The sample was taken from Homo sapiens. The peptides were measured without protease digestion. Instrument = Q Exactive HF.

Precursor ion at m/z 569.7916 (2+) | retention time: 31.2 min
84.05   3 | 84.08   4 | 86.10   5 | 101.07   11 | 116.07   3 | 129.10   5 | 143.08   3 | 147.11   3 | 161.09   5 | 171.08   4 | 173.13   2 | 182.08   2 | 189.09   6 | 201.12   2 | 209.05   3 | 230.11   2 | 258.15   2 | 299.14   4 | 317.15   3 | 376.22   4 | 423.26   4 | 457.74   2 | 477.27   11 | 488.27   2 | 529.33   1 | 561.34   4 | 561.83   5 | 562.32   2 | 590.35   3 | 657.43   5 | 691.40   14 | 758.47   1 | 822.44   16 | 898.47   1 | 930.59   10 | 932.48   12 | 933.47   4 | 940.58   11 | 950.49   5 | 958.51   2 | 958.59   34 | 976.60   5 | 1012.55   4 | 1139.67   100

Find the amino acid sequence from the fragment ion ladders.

Precursor: m/z 569.7916; charge: 2+; neutral mass: 1137.569 Da.

y series, read from the C-terminus, starting from water plus a proton (19.018):
y1 147.11: +128.09 = K
y3 376.22: +229.11 = a gap, perhaps Q + T
y4 477.27: +101.05 = T
y5 590.35: +113.08 = L/I
y6 691.40: +101.05 = T
y7 822.44: +131.04 = M
y8 950.49: +128.05 = Q
From the final y ion to the whole peptide (MH+): 188.09 = a gap, perhaps S + T

The b ions, taken from the N-terminus, build up from a proton (1.007):
b2 189.09: +188.08 = a gap, perhaps S + T
b3 317.15: +128.06 = Q

The steps fix (188.08 Da)QMTLT(229.11 Da)K, where a mass stands for residues that they leave open. L = Leu or Ile.

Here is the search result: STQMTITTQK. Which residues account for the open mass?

188.08 Da is ST, whose residues add up to 188.080.
229.11 Da is TQ, whose residues add up to 229.106.
Calculated mass 1137.570 Da; observed 1137.569 Da.

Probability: 99%
Ions assigned:
84.05,immonium Q-17
84.08,immonium K-17
86.10,immonium L/I
101.07,immonium Q
129.10,y1-18
147.11,y1
161.09,a2
171.08,b2-18
189.09,b2
258.15,y2-17
299.14,b3-18
317.15,b3
376.22,y3
477.27,y4
590.35,y5
691.40,y6
822.44,y7
932.48,y8-18
933.47,y8-17
950.49,y8
Probably mixed in: RIMKKTSLY (2+, m/z 570.33): y1 182.08, b4 529.33, b5 657.43, b6 758.47, b8 958.59